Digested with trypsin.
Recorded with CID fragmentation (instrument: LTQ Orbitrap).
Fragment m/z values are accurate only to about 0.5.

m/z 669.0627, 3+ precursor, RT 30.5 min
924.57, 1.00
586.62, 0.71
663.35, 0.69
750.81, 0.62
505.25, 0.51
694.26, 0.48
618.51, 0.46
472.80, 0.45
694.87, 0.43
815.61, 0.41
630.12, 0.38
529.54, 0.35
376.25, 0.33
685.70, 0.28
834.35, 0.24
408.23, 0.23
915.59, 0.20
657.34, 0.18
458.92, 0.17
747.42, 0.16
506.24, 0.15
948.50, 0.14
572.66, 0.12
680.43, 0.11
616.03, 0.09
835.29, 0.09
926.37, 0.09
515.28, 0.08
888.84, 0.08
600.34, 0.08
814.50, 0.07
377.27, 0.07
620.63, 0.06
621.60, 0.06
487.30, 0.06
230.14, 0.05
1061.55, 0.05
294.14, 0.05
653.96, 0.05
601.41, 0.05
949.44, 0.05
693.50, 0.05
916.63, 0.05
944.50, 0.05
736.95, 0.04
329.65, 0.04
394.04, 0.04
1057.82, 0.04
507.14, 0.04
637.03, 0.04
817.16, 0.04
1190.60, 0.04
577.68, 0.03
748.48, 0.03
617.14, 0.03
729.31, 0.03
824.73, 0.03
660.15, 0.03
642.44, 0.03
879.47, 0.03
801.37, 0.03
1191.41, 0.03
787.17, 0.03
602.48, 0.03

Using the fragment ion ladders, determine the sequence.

The precursor at m/z 669.0627, charge 3+, has a neutral mass of 2004.166 Da.

y ions in order from the C-terminus, measured from water plus a proton (19.018):
y1 376.25: +357.23 = K(+229.16)
y2 505.25: +129.00 = E
y3 618.51: +113.26 = L/I
y4 747.42: +128.91 = E
y5 834.35: +86.93 = S
y6 948.50: +114.15 = N
y7 1061.55: +113.05 = L/I
y8 1190.60: +129.05 = E
The whole peptide (MH+) lies 814.57 above the last y ion, matching a stretch that the mass alone does not identify

Stepping through the b ions from the N-terminus, beginning from a proton (1.007):
b ion 944.50: +943.49 = perhaps K(+229.16) + K(+229.16), after taking off the terminal +229.16
b ion 1057.82: +113.32 = L/I

These steps get as far as [gap 814.57]ELNSELEK[+229.1629], leaving the gaps open. L = Leu or Ile.

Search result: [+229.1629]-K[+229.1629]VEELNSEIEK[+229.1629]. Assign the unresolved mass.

[+229.1629]-K[+229.1629]VE accounts for the 814.57 gap (calc. 814.532).
Total: 2004.171 Da calculated, 2004.166 Da from the precursor.

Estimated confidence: 0.99
Matched peaks:
ion	m/z
y1	376.25
y1 isotope	377.27
b3++	408.23
b4++	472.80
y2-H2O	487.30
y2	505.25
y2 isotope	506.24
b5++	529.54
b6++	586.62
y3-H2O	600.34
y3	618.51
b7++	630.12
p-H2O+++	663.35
b8++	694.26
y4	747.42
y4 isotope	748.48
b9++	750.81
b3 or b10++	815.61
y5	834.35
y5 isotope	835.29
b4	944.50
y6	948.50
y6 isotope	949.44
b5	1057.82
y7	1061.55
y8	1190.60
y8 isotope	1191.41